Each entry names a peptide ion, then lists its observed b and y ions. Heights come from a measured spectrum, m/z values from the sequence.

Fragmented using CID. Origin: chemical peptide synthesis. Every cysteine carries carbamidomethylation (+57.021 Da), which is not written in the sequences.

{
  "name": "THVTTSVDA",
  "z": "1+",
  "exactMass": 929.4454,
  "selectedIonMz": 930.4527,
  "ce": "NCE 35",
  "mz": [338.182, 439.230, 492.230, 540.278, 593.278, 627.310, 692.346, 726.378, 829.405, 841.405],
  "intensity": [182, 125, 34, 136, 23, 148, 79, 999, 45, 874],
  "label": ["b3", "b4", "y5", "b5", "y6", "b6", "y7", "b7", "y8", "b8"]
}

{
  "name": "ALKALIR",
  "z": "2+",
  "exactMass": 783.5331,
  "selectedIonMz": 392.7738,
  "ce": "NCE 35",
  "mz": [175.119, 185.128, 288.203, 300.713, 313.223, 357.255, 384.261, 401.287, 472.324, 497.345, 600.419, 610.429],
  "intensity": [200, 70, 480, 859, 50, 190, 859, 220, 999, 40, 460, 50],
  "label": ["y1", "b2", "y2", "y5^2", "b3", "y6^2", "b4", "y3", "y4", "b5", "y5", "b6"]
}

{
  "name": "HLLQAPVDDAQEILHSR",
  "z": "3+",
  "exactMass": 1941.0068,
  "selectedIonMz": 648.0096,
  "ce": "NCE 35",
  "mz": [251.150, 262.151, 313.193, 330.695, 364.234, 377.714, 399.210, 441.743, 477.262, 492.293, 495.256, 512.294, 530.775, 534.775, 563.330, 592.289, 594.804, 625.378, 659.325, 660.383, 690.349, 715.867, 725.868, 754.421, 759.451, 772.409, 789.897, 840.939, 846.439, 874.478, 882.479, 884.455, 902.981, 953.516, 989.505, 1060.542, 1068.543, 1183.570, 1188.601, 1317.643, 1379.691, 1430.727],
  "intensity": [190, 60, 50, 20, 40, 10, 130, 20, 70, 70, 30, 200, 30, 100, 210, 50, 20, 140, 70, 20, 290, 40, 250, 140, 60, 30, 60, 70, 999, 40, 70, 40, 180, 40, 60, 40, 40, 30, 10, 20, 30, 10],
  "label": ["b2", "y2", "y5^2", "b6^2", "b3", "y6^2", "y3", "y7^2", "y8^2", "b4", "b9^2", "y4", "b10^2", "y9^2", "b5", "y10^2", "b11^2", "y5", "b12^2", "b6", "y12^2", "b13^2", "y13^2", "y6", "b7", "b14^2", "y14^2", "b15^2", "y15^2", "b8", "y7", "b16^2", "y16^2", "y8", "b9", "b10", "y9", "y10", "b11", "b12", "y12", "b13"]
}

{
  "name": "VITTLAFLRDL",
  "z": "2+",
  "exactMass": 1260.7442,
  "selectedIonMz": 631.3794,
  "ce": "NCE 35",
  "mz": [213.160, 247.129, 314.207, 367.713, 403.230, 415.255, 508.319, 516.314, 525.303, 528.339, 565.832, 581.845, 599.376, 663.382, 734.420, 746.445, 847.504, 859.529, 948.551, 1015.630, 1049.599, 1130.657],
  "intensity": [78, 274, 39, 59, 470, 78, 392, 431, 78, 411, 764, 137, 294, 588, 881, 157, 137, 333, 78, 999, 333, 333],
  "label": ["b2", "y2", "b3", "y6^2", "y3", "b4", "b9^2", "y4", "y9^2", "b5", "b10^2", "y10^2", "b6", "y5", "y6", "b7", "y7", "b8", "y8", "b9", "y9", "b10"]
}

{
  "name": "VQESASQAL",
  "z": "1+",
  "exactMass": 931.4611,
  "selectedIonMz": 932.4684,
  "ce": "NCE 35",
  "mz": [331.198, 357.177, 418.230, 444.209, 489.267, 515.246, 576.299, 602.278, 705.341, 730.337, 801.374, 833.400],
  "intensity": [10, 30, 30, 20, 20, 150, 90, 110, 160, 460, 999, 20],
  "label": ["y3", "b3", "y4", "b4", "y5", "b5", "y6", "b6", "y7", "b7", "b8", "y8"]
}

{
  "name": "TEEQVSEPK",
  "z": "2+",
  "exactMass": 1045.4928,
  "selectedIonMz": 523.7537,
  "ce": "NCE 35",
  "mz": [231.098, 244.166, 360.140, 373.208, 408.709, 460.240, 473.230, 488.199, 559.309, 587.267, 674.299, 687.367, 803.342, 816.410, 900.395, 945.452],
  "intensity": [410, 260, 50, 100, 50, 549, 60, 120, 240, 140, 130, 140, 130, 999, 40, 30],
  "label": ["b2", "y2", "b3", "y3", "y7^2", "y4", "y8^2", "b4", "y5", "b5", "b6", "y6", "b7", "y7", "b8", "y8"]
}

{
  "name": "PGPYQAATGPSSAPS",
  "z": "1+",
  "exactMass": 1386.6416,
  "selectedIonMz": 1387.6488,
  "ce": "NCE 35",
  "mz": [415.198, 543.256, 602.278, 614.293, 685.330, 703.326, 774.363, 786.378, 843.400, 845.400, 940.452, 973.458, 1027.484, 1114.516, 1136.522, 1185.553, 1233.575, 1282.606, 1290.596],
  "intensity": [20, 100, 60, 110, 180, 30, 40, 110, 70, 20, 30, 30, 70, 100, 10, 999, 80, 40, 30],
  "label": ["b4", "b5", "y7", "b6", "b7", "y8", "y9", "b8", "b9", "y10", "b10", "y11", "b11", "b12", "y12", "b13", "y13", "b14", "y14"]
}

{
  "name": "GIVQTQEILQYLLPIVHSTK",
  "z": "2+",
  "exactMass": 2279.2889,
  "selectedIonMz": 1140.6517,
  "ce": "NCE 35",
  "mz": [335.193, 472.251, 571.320, 585.848, 627.346, 684.404, 756.389, 762.961, 781.457, 827.482, 869.473, 891.512, 894.541, 942.035, 973.559, 982.557, 1006.065, 1007.625, 1017.075, 1055.599, 1067.599, 1110.615, 1112.141, 1170.688, 1273.679, 1298.747, 1386.763, 1411.831, 1499.847, 1524.915, 1653.957, 1709.984, 1782.016, 1809.052, 1883.064, 1946.111],
  "intensity": [10, 110, 100, 20, 30, 20, 40, 120, 999, 10, 130, 40, 480, 50, 20, 100, 110, 290, 30, 110, 30, 120, 80, 300, 180, 230, 240, 320, 250, 110, 100, 20, 30, 20, 30, 30],
  "label": ["y3", "y4", "y5", "y10^2", "b6", "y6", "b7", "y13^2", "y7", "y14^2", "b8", "y15^2", "y8", "y16^2", "b17^2", "b9", "y17^2", "y9", "b18^2", "y18^2", "b19^2", "b10", "y19^2", "y10", "b11", "y11", "b12", "y12", "b13", "y13", "y14", "b15", "y15", "b16", "y16", "b17"]
}

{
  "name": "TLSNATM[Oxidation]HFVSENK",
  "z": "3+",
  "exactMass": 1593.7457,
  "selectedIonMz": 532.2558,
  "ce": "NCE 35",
  "mz": [215.139, 261.156, 554.758, 590.277, 647.298, 690.814],
  "intensity": [60, 10, 30, 20, 40, 999],
  "label": ["b2", "y2", "y9^2", "y10^2", "y11^2", "y12^2"]
}

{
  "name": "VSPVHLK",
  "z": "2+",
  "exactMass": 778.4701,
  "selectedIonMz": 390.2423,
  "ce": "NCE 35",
  "mz": [147.113, 187.108, 248.666, 260.197, 297.192, 340.708, 397.256, 496.324, 520.288, 593.377, 633.372, 680.409],
  "intensity": [20, 330, 20, 30, 879, 80, 20, 10, 20, 999, 30, 70],
  "label": ["y1", "b2", "y4^2", "y2", "y5^2", "y6^2", "y3", "y4", "b5", "y5", "b6", "y6"]
}

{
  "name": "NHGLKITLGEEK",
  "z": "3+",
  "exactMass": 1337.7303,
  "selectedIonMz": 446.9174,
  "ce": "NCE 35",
  "mz": [147.113, 252.109, 276.155, 288.155, 309.131, 332.200, 338.679, 382.724, 395.221, 405.198, 422.215, 439.266, 459.269, 462.219, 515.811, 532.298, 544.322, 550.310, 575.304, 596.820, 612.851, 663.394, 676.351, 764.441, 789.435],
  "intensity": [59, 558, 676, 118, 147, 264, 59, 176, 176, 88, 382, 176, 118, 617, 235, 970, 999, 294, 617, 235, 88, 88, 764, 88, 147],
  "label": ["y1", "b2", "y2", "y5^2", "b3", "b6^2", "y6^2", "b7^2", "y7^2", "y3", "b4", "b8^2", "y8^2", "y4", "y9^2", "b10^2", "y10^2", "b5", "y5", "b11^2", "y11^2", "b6", "y6", "b7", "y7"]
}

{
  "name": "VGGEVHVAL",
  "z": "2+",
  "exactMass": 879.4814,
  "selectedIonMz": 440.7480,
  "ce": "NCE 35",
  "mz": [132.102, 157.097, 203.139, 214.119, 290.148, 302.207, 339.682, 343.161, 362.703, 375.201, 391.214, 538.335, 579.289, 667.377, 678.357, 724.399, 749.394, 781.420],
  "intensity": [120, 290, 160, 60, 30, 90, 120, 240, 80, 999, 60, 410, 270, 60, 290, 919, 689, 949],
  "label": ["y1", "b2", "y2", "b3", "b6^2", "y3", "b7^2", "b4", "y7^2", "b8^2", "y8^2", "y5", "b6", "y6", "b7", "y7", "b8", "y8"]
}

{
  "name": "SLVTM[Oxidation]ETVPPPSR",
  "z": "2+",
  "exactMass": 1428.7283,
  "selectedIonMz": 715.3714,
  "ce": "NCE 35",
  "mz": [456.257, 553.309, 565.779, 615.313, 652.378, 671.855, 677.317, 753.425, 778.365, 877.434, 882.468, 974.486, 1130.551],
  "intensity": [30, 999, 20, 20, 40, 10, 20, 20, 20, 430, 10, 20, 10],
  "label": ["y4", "y5", "y10^2", "y11^2", "y6", "y12^2", "b6", "y7", "b7", "b8", "y8", "b9", "y10"]
}